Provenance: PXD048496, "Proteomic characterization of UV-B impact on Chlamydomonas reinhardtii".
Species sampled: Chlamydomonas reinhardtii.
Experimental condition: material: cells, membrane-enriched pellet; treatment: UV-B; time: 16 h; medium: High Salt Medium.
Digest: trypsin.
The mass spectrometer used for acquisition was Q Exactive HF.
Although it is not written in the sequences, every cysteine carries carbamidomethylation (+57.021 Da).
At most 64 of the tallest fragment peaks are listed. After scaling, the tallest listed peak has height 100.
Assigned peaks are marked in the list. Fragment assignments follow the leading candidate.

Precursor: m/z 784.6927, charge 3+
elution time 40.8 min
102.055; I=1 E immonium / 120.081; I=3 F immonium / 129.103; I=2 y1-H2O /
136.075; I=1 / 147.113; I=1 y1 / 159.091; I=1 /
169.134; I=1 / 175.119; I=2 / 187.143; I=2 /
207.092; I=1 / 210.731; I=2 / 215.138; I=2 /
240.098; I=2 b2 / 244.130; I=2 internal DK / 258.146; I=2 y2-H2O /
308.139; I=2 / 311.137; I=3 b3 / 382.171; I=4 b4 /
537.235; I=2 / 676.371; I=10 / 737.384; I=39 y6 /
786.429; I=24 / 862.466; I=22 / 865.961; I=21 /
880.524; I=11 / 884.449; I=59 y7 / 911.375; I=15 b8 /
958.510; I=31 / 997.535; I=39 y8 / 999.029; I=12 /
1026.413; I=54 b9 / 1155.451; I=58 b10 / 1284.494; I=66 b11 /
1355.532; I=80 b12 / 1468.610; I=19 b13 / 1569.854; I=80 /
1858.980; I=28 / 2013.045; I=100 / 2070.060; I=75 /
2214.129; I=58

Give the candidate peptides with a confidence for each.
1) (pyro)-QQAAREEDDEEALFFADKEK, 99%

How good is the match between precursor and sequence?
Expected m/z 784.6924; deviation +0.4 ppm.

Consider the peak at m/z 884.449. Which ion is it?
The peak at m/z 884.449 belongs to y7, i.e. the last 7 residues (FFADKEK), charge 1+.